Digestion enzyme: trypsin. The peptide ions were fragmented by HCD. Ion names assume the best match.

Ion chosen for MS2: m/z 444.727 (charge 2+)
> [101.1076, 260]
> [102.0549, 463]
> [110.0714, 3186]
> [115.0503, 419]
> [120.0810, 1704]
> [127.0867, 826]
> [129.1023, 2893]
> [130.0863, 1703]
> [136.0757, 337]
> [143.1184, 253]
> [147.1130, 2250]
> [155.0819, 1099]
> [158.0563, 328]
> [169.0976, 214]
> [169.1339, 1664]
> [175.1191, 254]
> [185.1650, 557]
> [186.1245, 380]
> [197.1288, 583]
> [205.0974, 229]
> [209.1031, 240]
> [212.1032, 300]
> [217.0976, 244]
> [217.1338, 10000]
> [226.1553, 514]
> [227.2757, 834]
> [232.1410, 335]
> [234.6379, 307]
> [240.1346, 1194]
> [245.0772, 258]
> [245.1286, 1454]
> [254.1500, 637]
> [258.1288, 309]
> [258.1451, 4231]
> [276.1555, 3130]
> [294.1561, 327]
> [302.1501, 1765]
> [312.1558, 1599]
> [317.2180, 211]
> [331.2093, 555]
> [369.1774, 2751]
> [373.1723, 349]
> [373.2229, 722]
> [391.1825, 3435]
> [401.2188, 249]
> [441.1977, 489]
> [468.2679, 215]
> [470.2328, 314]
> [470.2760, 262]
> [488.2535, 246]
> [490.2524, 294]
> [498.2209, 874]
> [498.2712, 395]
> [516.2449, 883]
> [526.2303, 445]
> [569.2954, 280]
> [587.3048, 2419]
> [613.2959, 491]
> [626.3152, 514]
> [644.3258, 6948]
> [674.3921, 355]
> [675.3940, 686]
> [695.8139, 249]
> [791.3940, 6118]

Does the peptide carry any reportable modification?
The answer is no.

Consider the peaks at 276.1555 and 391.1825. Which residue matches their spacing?
The gap is 115.0270, which matches aspartate (D), residue mass 115.0269.

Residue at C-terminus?
K, that is, lysine.

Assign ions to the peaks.
* 147.1130 = y1 +K
* 276.1555 = y2 +E
* 391.1825 = y3 +D
* 490.2524 = y4 +V
* 587.3048 = y5 +P
* 294.1561 = y5^2
* 644.3258 = y6 +G
* 791.3940 = y7 +F
* 245.1286 = b2 +PF
* 302.1501 = b3 +G
* 498.2712 = b5 +PV
* 613.2959 = b6 +D
* 129.1023 = y1-H2O
* 130.0863 = y1-NH3
* 258.1451 = y2-H2O
* 373.1723 = y3-H2O
* 569.2954 = y5-H2O
* 626.3152 = y6-H2O
* 217.1338 = a2
* 470.2760 = a5
* 127.0867 = int. GP-CO
* 155.0819 = int. GP
* 169.1339 = int. PV-CO
* 197.1288 = int. PV
* 205.0974 = int. FG
* 245.0772 = int. DE
* 254.1500 = int. GPV
* 312.1558 = int. PVD
* 369.1774 = int. GPVD
* 401.2188 = int. FGPV
* 441.1977 = int. PVDE
* 101.1076 = imm K
* 102.0549 = imm E
* 120.0810 = imm F

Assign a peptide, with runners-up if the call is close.
1) PFGPVDEK (near certain)

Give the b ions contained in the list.
b2, b3, b5 and b6.

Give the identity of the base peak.
m/z 217.1338 represents a2, namely the first 2 residues (PF), charge 1+, minus CO.

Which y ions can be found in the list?
y1, y2, y3, y4, y5, y6 and y7.